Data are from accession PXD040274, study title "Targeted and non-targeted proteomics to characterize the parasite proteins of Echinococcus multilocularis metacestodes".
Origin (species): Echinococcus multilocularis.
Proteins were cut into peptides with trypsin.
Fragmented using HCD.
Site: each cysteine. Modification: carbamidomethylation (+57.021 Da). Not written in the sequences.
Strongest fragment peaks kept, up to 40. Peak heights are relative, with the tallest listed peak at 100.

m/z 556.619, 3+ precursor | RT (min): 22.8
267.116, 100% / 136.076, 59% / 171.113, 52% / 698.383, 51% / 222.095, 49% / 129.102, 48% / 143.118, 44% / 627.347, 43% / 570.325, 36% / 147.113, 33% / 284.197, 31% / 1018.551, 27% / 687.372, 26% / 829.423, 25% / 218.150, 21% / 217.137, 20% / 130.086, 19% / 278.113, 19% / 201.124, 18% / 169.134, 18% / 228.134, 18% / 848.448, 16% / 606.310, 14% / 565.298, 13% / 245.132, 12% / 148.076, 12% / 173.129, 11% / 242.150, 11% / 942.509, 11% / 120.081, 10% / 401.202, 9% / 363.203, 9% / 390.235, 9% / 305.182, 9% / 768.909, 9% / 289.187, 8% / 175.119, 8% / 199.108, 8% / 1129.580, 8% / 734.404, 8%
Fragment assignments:
267.116	a2
136.076	imm. Y
171.113	internal GL
129.102	y1-H2O
143.118	internal GL-CO
147.113	y1
1018.551	y10
687.372	y14++
218.150	y2
130.086	y1-NH3
278.113	internal YGG
201.124	y2-NH3
228.134	internal LN
848.448	y8
606.310	y6
565.298	y11-NH3++
242.150	internal LQ
390.235	y4
768.909	y15++
289.187	y3
1129.580	y11-NH3
734.404	y7
Shortlist:
1. MYGGLQGLNKSETAAK, probability 99%
Modified residues: none | Calculated mass: 1666.8349 Da | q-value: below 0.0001 | Taxon: Echinococcus multilocularis | Precursor neutral mass: 1666.835 Da | Stretches of unproven order: G3-Q6, G7-L8, S11-E12